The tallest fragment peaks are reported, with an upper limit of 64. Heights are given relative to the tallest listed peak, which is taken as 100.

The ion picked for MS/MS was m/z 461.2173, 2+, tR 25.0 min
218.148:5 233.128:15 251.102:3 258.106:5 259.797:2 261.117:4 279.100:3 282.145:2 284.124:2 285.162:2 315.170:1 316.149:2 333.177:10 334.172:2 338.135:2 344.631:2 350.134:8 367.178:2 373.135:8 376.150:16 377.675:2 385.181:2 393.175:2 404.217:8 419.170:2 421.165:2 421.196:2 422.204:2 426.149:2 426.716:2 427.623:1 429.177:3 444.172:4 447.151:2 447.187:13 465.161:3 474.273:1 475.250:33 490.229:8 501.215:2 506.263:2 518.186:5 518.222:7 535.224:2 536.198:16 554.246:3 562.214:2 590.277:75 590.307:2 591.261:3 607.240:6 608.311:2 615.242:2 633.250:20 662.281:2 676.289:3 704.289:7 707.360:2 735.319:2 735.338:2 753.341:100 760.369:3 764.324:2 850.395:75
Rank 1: APYDAADAK 99%
Modified residues: none
Molecular formula: C40H60N10O15
Precursor error: -4.2 ppm
Explained intensity: 78%
Peak annotations: 218.148 y2, 333.177 y3, 404.217 y4, 475.250 y5, 590.277 y6, 753.341 y7, 850.395 y8, 447.187 b4, 518.222 b5, 704.289 b7, 315.170 y3-H2O, 316.149 y3-NH3, 735.338 y7-H2O, 429.177 b4-H2O, 490.229 a5, 676.289 a7, 251.102 internal-YD-CO, 258.106 internal-DAA, 279.100 internal-YD, 350.134 internal-YDA, 373.135 internal-DAAD, 376.150 internal-PYD, 633.250 internal-PYDAAD

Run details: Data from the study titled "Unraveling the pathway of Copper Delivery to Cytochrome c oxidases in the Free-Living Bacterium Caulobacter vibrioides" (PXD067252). Organism(s): Caulobacter vibrioides NA1000. Digest: trypsin. Run on timsTOF Pro.